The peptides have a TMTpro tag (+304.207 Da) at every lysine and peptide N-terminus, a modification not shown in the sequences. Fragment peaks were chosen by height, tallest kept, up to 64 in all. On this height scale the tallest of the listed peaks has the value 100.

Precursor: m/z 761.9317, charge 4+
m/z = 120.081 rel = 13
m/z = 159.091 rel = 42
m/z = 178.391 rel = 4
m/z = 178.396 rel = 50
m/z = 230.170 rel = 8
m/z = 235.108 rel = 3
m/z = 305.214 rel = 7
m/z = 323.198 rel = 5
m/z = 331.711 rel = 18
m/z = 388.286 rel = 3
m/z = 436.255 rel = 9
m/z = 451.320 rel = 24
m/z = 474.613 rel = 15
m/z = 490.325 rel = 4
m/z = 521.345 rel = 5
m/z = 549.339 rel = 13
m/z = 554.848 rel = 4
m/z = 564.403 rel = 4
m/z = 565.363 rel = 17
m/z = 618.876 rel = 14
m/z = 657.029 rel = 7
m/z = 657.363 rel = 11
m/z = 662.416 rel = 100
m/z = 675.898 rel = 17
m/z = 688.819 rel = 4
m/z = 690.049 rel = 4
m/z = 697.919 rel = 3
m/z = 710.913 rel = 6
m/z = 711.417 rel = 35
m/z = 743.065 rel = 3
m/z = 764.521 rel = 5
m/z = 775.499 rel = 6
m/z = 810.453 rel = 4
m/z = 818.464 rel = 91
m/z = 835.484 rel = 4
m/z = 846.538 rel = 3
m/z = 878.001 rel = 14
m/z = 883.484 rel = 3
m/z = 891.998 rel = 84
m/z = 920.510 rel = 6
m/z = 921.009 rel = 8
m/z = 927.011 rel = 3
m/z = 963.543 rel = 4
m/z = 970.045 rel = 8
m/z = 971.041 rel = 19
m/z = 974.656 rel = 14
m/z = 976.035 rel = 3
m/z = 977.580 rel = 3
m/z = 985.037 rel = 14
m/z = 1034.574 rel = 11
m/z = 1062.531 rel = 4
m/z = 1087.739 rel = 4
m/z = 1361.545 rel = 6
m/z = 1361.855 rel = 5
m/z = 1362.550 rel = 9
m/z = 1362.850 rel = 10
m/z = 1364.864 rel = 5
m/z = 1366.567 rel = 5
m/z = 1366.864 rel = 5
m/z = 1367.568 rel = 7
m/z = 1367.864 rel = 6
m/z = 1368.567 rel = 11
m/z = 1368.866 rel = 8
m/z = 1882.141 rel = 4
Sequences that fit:
1) KLEEQNAVDFWVMALPNK [very strong, 99%]
Modified residues: only the fixed ones | Formula: C121[13C]21H225N27[15N]6O37S | Theoretical neutral mass: 3043.6986 Da | Precursor error: -0.3 ppm | Share of listed intensity explained: 61% | Cleavages seen: 14 of 17 | Species: Saccharomyces cerevisiae | Residues the ladder does not order: K1-E3, V8-D9
Fragment annotation: immonium F = 120.081; immonium W = 159.091; whole tag = 305.214; y3-NH3(2+) = 323.198; y3(2+) = 331.711; y1 = 451.320; b3(2+) = 490.325; b4(2+) = 554.848; y2 = 565.363; b5(2+) = 618.876; y3 = 662.416; b6(2+) = 675.898; b7(2+) = 711.417; y4 = 775.499; b9(2+) = 818.464; y5 = 846.538; b10-NH3(2+) = 883.484; b10(2+) = 891.998; b11-H2O(2+) = 976.035; y6 = 977.580; b11(2+) = 985.037; b12(2+) = 1034.574

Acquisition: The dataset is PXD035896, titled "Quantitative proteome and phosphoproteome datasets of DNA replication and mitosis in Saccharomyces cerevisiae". The sample was obtained from Saccharomyces cerevisiae. Experimental condition: strain: W303; material: cells; genotype: wild type; medium: YEPD (yeast extract, peptone, glucose); method: TMT isobaric labelling. enzyme=trypsin. Dissociation method: HCD.